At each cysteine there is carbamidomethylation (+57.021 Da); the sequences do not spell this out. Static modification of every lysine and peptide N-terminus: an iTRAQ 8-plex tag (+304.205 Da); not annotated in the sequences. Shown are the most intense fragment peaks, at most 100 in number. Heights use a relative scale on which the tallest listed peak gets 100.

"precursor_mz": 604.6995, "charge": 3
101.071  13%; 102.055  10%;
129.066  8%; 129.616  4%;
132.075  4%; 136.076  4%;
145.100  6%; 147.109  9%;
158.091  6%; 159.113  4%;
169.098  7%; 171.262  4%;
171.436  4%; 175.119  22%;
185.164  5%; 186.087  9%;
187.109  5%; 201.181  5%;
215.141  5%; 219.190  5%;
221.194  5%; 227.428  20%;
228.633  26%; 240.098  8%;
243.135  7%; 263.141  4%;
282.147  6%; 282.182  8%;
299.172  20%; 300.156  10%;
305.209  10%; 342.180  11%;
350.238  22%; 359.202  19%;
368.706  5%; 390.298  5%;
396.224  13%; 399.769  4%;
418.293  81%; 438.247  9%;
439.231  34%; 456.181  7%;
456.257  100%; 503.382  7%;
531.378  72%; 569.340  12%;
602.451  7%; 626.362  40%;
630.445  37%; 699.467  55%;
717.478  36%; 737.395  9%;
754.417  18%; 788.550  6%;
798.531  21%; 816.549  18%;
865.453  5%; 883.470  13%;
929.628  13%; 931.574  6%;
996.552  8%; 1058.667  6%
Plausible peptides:
  LLVSVLEQGLPPSR - high, 99%
Modifications: only the fixed ones
Monoisotopic mass: 1811.0823 Da
Error: -3.1 ppm
Intensity explained: 82%
Bonds covered: 12 of 13
Neutral mass: 1811.077 Da
Interpreted peaks: 101.07 = immonium Q, 102.06 = immonium E, 158.09 = y1-NH3+, 159.11 = int VS-CO, 169.10 = int VS-H2O, 175.12 = y1+, 186.09 = int QG, 187.11 = int VS, 228.63 = y4++, 243.14 = int LE, 299.17 = int QGL, 342.18 = y3-NH3+, 359.20 = y3+, 368.71 = y7-H2O++, 390.30 = a1+, 396.22 = int QGLP, 418.29 = b1+, 438.25 = y4-H2O+, 439.23 = y4-NH3+, 456.26 = y4+, 503.38 = a2+, 531.38 = b2+, 569.34 = y5+, 602.45 = a3+, 626.36 = y6+, 630.45 = b3+, 699.47 = b4-H2O+, 717.48 = b4+, 737.40 = y7-NH3+, 754.42 = y7+, 788.55 = a5+, 798.53 = b5-H2O+, 816.55 = b5+, 865.45 = y8-H2O+, 883.47 = y8+, 929.63 = b6+, 996.55 = y9+, 1058.67 = b7+

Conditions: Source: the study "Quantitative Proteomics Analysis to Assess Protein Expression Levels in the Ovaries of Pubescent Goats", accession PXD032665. Species sampled: Capra hircus. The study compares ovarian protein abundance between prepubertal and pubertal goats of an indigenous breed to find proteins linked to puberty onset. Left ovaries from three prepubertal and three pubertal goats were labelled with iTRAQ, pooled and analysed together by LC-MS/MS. The protease used was trypsin. Tandem mass spectra were obtained on Q Exactive HF.